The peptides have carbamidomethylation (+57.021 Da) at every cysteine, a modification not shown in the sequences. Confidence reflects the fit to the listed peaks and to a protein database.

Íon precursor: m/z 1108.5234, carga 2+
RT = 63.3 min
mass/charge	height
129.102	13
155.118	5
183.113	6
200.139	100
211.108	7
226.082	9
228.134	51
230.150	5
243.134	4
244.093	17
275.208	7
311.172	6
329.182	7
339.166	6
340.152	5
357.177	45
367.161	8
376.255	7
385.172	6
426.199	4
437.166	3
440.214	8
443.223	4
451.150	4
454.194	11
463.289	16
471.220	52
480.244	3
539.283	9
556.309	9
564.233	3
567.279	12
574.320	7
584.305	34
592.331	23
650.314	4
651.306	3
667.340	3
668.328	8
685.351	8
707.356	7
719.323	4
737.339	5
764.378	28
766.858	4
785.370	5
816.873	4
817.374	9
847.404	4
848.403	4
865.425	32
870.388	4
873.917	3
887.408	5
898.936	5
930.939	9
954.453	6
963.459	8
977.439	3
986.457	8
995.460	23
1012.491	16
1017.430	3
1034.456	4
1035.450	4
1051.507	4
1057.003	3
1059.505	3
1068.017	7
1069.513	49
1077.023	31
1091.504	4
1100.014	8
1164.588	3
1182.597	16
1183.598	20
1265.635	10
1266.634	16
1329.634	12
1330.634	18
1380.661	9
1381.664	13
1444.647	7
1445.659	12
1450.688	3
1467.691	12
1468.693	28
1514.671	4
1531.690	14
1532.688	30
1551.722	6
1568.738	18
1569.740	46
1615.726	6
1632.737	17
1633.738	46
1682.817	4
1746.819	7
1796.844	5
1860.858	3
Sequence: NIENITSDM[Oxidation]LGFTGDESTKK - 0.99
PTMs: oxidation on M9; Monoisotopic mass: 2215.0314 Da; Precursor mass error: +0.4 ppm; Intensity explained: 70%; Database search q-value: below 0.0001; From protein: Protein TRIGALACTOSYLDIACYLGLYCEROL 2 (KIW84_020685, A0A9D5B2Y1); Precursor neutral mass: 2215.032 Da; Order taken from the database: none
Ion assignments: y1-H2O = 129.10, a2 = 200.14, b2-NH3 = 211.11, internal-EN-H2O = 226.08, b2 = 228.13, internal-TK = 230.15, internal-IE = 243.13, internal-EN = 244.09, y2 = 275.21, a3 = 329.18, b3-H2O = 339.17, b3-NH3 = 340.15, b3 = 357.18, y3 = 376.26, a4 = 443.22, internal-TSDM[Oxidation] = 451.15, b4-NH3 = 454.19, y4 = 463.29, b4 = 471.22, a5 = 556.31, b5-NH3 = 567.28, y5-H2O = 574.32, b5 = 584.31, y5 = 592.33, b6-H2O = 667.34, b6-NH3 = 668.33, b6 = 685.35, y6 = 707.36, y7 = 764.38, y15++ = 816.87, y8-H2O = 847.40, y8-NH3 = 848.40, y8 = 865.43, b8-NH3 = 870.39, b8 = 887.41, y18-NH3++ = 986.46, y9-NH3 = 995.46, y9 = 1012.49, b9-NH3 = 1017.43, b9 = 1034.46, y19++ = 1051.51, y10 = 1069.51, precursor-NH3++ = 1100.01, y11-H2O = 1164.59, y11 = 1182.60, y11 iso1 = 1183.60, y12-CH4SO = 1265.64, y12 = 1329.63, y12 iso1 = 1330.63, y13-CH4SO = 1380.66, y13-CH4SO iso1 = 1381.66, y13 = 1444.65, y13 iso1 = 1445.66, y14-CH4SO = 1467.69, y14-NH3 = 1514.67, y14 = 1531.69, y15-CH4SO = 1568.74, y15-NH3 = 1615.73, y15 = 1632.74

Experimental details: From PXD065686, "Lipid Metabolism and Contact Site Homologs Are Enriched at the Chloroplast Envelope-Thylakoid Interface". The sample was taken from Lathyrus oleraceus. The sample: material: chloroplast membrane fraction; extract: sucrose gradient membrane fraction, in-gel tryptic digest. Digestion was done with trypsin. Measured on Orbitrap Eclipse.